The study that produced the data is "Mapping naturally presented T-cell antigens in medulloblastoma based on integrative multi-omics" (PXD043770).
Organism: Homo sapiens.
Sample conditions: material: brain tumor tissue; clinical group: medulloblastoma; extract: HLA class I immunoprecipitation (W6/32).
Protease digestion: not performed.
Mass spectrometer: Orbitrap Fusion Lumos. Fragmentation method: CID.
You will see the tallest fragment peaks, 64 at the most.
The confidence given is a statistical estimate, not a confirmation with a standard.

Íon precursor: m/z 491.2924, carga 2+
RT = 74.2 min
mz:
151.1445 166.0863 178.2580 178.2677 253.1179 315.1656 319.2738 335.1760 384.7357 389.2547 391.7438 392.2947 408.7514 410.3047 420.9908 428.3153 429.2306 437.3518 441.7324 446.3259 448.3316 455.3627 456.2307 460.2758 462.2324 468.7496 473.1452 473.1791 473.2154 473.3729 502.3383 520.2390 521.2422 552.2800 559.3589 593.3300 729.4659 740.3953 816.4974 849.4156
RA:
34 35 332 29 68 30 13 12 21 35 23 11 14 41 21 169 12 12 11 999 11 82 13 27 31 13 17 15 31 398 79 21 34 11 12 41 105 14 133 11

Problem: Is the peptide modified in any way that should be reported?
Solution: No reportable modification.

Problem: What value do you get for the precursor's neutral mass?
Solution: The value is 980.570 Da, the product of (m/z − 1.00728) and 2.

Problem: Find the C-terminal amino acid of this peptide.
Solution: Phenylalanine (F).

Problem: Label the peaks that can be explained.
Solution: y1 +F = 166.0863; y2 +S = 253.1179; y6 = 593.3300; y7 +F = 740.3953; b3 +KLF = 389.2547; b4 +I = 502.3383; b5 +G = 559.3589; b7 +GL = 729.4659; b8 +S = 816.4974; b8 2+ = 408.7514; y5-H2O = 462.2324

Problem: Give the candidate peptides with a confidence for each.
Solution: {"KLFIGGLSF": "almost certain, 99%"}

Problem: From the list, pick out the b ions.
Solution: b3, b4, b5, b7 and b8.

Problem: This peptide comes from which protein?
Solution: Heterogeneous nuclear ribonucleoprotein A1 (HNRNPA1, P09651), residues 15 to 23 (shared; other genes: 4).

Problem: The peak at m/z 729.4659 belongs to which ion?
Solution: m/z 729.4659, ion b7, the first 7 residues (KLFIGGL), charge 1+.